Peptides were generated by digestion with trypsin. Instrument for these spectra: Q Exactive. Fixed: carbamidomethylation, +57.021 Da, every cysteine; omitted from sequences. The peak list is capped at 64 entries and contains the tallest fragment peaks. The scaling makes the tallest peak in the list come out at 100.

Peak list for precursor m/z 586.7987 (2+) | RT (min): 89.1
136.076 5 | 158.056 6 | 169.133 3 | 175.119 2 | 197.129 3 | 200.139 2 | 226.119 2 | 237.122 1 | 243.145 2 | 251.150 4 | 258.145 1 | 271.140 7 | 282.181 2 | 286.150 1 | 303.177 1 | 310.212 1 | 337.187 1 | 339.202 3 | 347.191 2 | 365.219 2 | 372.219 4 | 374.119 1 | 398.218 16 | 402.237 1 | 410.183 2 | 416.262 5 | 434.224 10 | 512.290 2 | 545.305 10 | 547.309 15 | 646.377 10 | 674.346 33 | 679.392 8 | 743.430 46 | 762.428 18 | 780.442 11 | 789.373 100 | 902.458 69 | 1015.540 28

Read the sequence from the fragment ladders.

The precursor m/z of 586.7987 at charge 2+ translates to a neutral mass of 1171.583 Da.

Series: y; read from: C-terminus; start: water plus a proton (19.018):
y1 175.119: +156.101 = R
y2 303.177: +128.058 = Q
y3 416.262: +113.085 = L/I
y4 545.305: +129.043 = E
y5 674.346: +129.041 = E
y6 789.373: +115.027 = D
y7 902.458: +113.085 = L/I
y8 1015.540: +113.082 = L/I
From the final y ion to the full peptide (MH+): 157.05 = N with the terminal +43.01

Reading the b ions from the N-terminus, with a proton (1.007) as the start:
b1 158.056: +157.049 = N with the terminal +43.01
b2 271.140: +113.084 = L/I

The match is (carb)-NLLDEELQR (calculated mass 1171.583 Da). The steps do not tell L from I, so the letters chosen there are not shown by the ladders.

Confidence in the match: 90%
Peak labels:
175.12,y1
303.18,y2
416.26,y3
545.31,y4
674.35,y5
789.37,y6
902.46,y7
1015.54,y8
158.06,b1
271.14,b2
286.15,y2-NH3
243.15,a2
374.12,internal-DEE